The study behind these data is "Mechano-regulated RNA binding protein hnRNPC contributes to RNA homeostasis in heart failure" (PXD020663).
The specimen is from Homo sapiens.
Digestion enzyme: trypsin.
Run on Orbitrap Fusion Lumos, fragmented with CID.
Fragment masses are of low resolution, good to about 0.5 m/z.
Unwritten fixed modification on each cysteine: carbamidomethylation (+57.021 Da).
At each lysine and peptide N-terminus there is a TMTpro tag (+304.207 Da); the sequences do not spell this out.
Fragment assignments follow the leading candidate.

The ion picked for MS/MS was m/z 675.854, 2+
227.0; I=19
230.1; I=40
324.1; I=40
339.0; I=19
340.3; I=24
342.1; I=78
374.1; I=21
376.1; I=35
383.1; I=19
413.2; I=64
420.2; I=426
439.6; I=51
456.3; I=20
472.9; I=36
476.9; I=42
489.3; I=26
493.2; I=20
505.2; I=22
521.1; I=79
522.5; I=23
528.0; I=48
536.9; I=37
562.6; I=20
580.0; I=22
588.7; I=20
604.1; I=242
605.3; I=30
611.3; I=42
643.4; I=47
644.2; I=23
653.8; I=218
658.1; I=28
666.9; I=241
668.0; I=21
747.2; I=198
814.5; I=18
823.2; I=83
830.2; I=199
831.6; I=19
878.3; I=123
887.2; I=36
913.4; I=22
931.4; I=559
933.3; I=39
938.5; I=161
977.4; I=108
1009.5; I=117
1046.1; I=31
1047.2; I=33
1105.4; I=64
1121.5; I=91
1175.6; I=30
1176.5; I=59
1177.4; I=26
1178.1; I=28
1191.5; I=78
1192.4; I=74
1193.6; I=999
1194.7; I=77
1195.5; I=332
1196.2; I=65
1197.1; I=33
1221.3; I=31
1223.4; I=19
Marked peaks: y(3) (374.1); b(1) (420.2); a(2) (493.2); b(2) (521.1); y(5) (604.1); y(5) isotope (605.3); prec-H2O 2+ (666.9); b(4) (747.2); y(7) (830.2); b(5) (878.3); y(8)-H2O (913.4); y(8) (931.4); b(6) (977.4); b(7) (1105.4); b(8) (1176.5); b(8) isotope (1177.4)
Proposed peptide: DTPEMVQAR (99%)
Monoisotopic mass: 1349.6934 Da | Explained intensity: 41% | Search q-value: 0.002 | Observed mass: 1349.693 Da | Residues the ladder does not order: P3-E4